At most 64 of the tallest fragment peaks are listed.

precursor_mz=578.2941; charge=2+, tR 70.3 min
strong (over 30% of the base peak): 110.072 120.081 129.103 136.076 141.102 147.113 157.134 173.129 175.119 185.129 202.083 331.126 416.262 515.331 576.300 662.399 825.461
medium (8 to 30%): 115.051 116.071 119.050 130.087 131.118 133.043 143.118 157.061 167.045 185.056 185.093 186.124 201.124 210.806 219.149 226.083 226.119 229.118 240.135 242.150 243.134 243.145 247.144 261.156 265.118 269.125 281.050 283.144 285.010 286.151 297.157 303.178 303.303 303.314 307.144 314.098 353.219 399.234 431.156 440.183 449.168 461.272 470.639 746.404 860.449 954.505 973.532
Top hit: SNEYFVLQR
Confidence in the match: 0.99
Modified residues: none
Molecular formula: C52H78N14O16
Precursor mass error: +1.4 ppm
Intensity explained: 39%
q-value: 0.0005
Protein: TBC1 domain family member 8B (Tbc1d8b, A3KGB4)
Position in protein: 22-30
Protein's organism: Mus musculus
Observed mass: 1154.574 Da
Residues the ladder does not order: S1-N2
Peaks accounted for:
120.081 Imm-F
136.076 Imm-Y
175.119 y1
185.056 b2-NH3
202.083 b2
286.151 y2-NH3
303.178 y2
314.098 b3-NH3
331.126 b3
399.234 y3-NH3
416.262 y3
440.183 internal EYF
515.331 y4
662.399 y5
825.461 y6
954.505 y7

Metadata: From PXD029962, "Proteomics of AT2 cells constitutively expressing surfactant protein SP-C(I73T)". Organism(s): Mus musculus. Conditions of this sample: strain: C57BL/6J; material: isolated lung alveolar type 2 cells; genotype: Sftpc I73T knock-in (I73T/CreERT). enzyme=trypsin. The mass spectrometer used was Q Exactive HF, with HCD as the fragmentation method.